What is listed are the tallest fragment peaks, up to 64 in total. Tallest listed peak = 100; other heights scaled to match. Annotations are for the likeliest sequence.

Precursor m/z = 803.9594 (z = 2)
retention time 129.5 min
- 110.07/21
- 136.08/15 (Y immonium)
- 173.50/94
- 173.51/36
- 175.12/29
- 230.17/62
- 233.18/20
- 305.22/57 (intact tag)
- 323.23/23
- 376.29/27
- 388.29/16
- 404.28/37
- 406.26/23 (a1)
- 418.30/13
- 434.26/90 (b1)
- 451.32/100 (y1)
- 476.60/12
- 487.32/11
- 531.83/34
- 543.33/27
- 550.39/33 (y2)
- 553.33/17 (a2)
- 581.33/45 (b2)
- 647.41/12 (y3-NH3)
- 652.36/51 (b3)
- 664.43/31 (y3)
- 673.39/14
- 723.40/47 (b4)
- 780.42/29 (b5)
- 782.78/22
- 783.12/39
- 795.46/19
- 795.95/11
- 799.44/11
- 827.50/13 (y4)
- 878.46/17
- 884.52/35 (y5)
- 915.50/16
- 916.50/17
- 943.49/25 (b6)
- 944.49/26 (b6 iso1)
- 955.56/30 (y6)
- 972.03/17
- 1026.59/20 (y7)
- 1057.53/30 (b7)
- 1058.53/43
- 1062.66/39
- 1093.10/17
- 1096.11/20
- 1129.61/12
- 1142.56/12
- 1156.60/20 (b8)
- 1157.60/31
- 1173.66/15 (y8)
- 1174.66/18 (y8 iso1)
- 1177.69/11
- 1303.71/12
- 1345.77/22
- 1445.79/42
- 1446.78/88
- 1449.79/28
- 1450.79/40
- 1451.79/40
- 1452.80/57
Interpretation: [TMTpro]-EFAAGYNVK[TMTpro] (prob. 99%)
Modifications: a TMTpro tag on the N-terminus and a TMTpro tag on K9; Formula: C62[13C]14H117N13[15N]4O20; Theoretical neutral mass: 1605.9012 Da; Share of listed intensity explained: 40%; Bonds covered: 8 of 8; Measured neutral mass: 1605.904 Da; Order taken from the database: none
Looks chimeric with: [TMTpro]-VM[Oxidation]LGETNPADSK[TMTpro]PGTIR (3+, m/z 804.12): y1 175.12, y5 543.33, y7 1062.66, y8 1177.69, y10 1345.77

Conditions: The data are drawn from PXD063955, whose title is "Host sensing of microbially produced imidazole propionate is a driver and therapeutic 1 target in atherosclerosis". The sample was taken from Mus musculus. Protein digestion was performed with trypsin. The instrument in this experiment was Orbitrap Fusion; ions were fragmented by HCD.